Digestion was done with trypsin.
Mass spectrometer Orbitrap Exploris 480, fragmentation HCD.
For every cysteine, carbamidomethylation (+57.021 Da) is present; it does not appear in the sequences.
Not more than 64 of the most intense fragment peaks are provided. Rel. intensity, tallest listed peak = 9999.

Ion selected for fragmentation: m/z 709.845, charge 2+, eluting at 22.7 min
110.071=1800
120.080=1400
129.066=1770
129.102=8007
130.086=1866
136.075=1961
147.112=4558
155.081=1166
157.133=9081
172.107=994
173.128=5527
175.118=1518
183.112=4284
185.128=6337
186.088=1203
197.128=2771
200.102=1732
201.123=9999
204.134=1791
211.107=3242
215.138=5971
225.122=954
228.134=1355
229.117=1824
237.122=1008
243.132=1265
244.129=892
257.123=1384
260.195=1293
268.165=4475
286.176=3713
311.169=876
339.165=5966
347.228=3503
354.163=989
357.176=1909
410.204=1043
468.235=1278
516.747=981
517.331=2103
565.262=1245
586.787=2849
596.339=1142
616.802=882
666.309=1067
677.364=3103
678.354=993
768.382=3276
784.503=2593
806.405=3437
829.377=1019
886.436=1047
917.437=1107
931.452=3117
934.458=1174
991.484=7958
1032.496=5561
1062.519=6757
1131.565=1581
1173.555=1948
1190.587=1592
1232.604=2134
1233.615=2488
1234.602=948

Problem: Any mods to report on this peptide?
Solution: None.

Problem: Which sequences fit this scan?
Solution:
1) EVQAGQECGLSLK (0.90)

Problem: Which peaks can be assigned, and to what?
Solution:
  147.112 y1
  260.195 y2
  347.228 y3
  517.331 y5
  677.364 y6
  806.405 y7
  934.458 y8
  991.484 y9
  1062.519 y10
  1190.587 y11
  229.117 b2
  357.176 b3
  129.102 y1-H2O
  130.086 y1-NH3
  917.437 y8-NH3
  1173.555 y11-NH3
  586.787 y11-H2O²⁺
  211.107 b2-H2O
  339.165 b3-H2O
  410.204 b4-H2O
  201.123 a2
  257.123 int. QAG

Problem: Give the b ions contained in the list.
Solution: b2 and b3.

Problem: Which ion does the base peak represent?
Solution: At m/z 201.123 the ion is a2, which denotes the first 2 residues (EV), charge 1+, minus CO.

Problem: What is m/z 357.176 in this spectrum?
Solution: mz=357.176; ion=b3; description=the first 3 residues (EVQ), charge 1+